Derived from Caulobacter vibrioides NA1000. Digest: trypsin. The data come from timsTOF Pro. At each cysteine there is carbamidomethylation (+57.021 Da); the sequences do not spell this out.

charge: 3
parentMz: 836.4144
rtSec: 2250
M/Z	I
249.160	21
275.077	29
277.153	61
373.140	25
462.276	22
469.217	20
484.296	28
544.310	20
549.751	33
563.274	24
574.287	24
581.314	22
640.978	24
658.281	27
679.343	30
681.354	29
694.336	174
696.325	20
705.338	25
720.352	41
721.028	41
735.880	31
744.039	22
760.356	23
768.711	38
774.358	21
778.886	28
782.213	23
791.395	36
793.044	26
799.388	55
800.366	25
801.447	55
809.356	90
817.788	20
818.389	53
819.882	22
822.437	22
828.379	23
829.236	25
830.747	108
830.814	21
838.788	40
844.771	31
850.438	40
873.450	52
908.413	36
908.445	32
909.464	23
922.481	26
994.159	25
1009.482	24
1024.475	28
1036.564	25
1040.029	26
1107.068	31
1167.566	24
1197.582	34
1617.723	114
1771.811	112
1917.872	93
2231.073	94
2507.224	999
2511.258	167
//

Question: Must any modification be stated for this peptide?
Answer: Yes, as follows: deamidation on N15.

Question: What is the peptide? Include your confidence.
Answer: IYALQFHPEVYHTVN[Deamidated]GPAMYR
Chance of being right: 99%

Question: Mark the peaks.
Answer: 249.160 is a2 | 277.153 is b2 | 469.217 is y3 | 681.354 is b11²⁺ | 694.336 is y6 | 696.325 is y12-NH3²⁺ | 760.356 is y13-H2O²⁺ | 791.395 is b13-H2O²⁺ | 809.356 is y7 | 830.747 is precursor-NH3³⁺ | 873.450 is b7 | 908.445 is y8 | 1009.482 is y9 | 1197.582 is y20²⁺ | 1617.723 is y14-NH3 | 1771.811 is y15 | 2231.073 is y19 | 2507.224 is precursor

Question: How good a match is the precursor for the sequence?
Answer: The calculated m/z comes out at 836.4107, for an error of +4.4 ppm.

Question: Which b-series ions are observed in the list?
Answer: b2, b7 and b11.

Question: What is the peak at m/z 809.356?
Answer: m/z 809.356 is assigned as y7, that is, the last 7 residues (NGPAMYR), charge 1+.